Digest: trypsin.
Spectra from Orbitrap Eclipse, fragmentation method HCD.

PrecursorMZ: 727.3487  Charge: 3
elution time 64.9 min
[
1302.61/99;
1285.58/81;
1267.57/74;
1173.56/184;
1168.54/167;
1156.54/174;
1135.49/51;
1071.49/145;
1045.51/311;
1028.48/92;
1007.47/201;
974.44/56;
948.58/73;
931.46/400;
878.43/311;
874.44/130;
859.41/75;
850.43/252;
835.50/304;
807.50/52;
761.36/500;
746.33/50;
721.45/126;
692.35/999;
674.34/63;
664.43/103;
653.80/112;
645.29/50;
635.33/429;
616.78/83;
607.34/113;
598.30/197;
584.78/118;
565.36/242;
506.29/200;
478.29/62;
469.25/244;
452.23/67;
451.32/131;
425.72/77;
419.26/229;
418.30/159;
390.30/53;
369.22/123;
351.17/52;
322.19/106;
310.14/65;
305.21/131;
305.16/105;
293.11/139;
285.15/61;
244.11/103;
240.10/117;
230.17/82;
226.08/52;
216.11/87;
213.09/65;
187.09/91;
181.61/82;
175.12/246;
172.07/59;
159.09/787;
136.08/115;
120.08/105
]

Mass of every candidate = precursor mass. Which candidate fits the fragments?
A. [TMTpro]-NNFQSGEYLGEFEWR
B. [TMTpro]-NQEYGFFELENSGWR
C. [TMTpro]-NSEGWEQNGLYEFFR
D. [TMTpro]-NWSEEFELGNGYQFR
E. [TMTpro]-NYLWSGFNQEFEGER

The answer is C. The matched b and y ions number 3 for A, 2 for B, 16 for C, 3 for D and 2 for E.

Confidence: 99%
Fragment annotation: 175.12: y1 +R; 322.19: y2 +F; 469.25: y3 +F; 598.30: y4 +E; 761.36: y5 +Y; 874.44: y6 +L; 931.46: y7 +G; 1045.51: y8 +N; 1173.56: y9 +Q; 1302.61: y10 +E; 419.26: b1 +[TMTpro]-N; 506.29: b2 +S; 635.33: b3 +E; 692.35: b4 +G; 878.43: b5 +W; 1007.47: b6 +E; 305.16: y2-17; 452.23: y3-17; 1028.48: y8-17; 1156.54: y9-17; 1285.58: y10-17; 674.34: b4-18; 478.29: a2; 607.34: a3; 850.43: a5; 172.07: int. NG; 216.11: int. GW-28; 244.11: int. GW; 285.15: int. NGL; 293.11: int. YE; 120.08: Imm-F; 136.08: Imm-Y; 159.09: Imm-W; 305.21: tag ion